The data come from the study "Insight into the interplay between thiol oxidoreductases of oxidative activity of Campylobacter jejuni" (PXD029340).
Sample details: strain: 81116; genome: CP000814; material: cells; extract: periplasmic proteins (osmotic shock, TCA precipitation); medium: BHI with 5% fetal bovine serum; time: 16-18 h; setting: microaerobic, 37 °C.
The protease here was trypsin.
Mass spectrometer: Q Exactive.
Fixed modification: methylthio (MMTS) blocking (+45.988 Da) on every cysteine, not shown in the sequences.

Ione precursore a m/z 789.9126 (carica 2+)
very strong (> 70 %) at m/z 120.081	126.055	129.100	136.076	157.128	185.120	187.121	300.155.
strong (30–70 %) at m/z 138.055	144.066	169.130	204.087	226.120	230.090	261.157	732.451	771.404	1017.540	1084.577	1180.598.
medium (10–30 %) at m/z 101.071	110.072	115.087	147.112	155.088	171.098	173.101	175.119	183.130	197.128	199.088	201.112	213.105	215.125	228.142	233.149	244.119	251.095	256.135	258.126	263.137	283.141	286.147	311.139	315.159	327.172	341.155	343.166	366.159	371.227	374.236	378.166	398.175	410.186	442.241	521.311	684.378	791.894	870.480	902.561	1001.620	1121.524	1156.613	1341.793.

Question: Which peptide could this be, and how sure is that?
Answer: LADVYFVSYFLNK, 99%

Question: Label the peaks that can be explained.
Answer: 147.11 y(1); 261.16 y(2); 374.24 y(3); 521.31 y(4); 684.38 y(5); 771.40 y(6); 870.48 y(7); 1017.54 y(8); 1180.60 y(9); 300.16 b(3); 378.17 int(DVY); 120.08 imm(F); 136.08 imm(Y)

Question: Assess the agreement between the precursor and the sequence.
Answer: The error is -1.5 ppm, given a calculated m/z of 789.9138.

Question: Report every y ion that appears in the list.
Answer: y1, y2, y3, y4, y5, y6, y7, y8 and y9.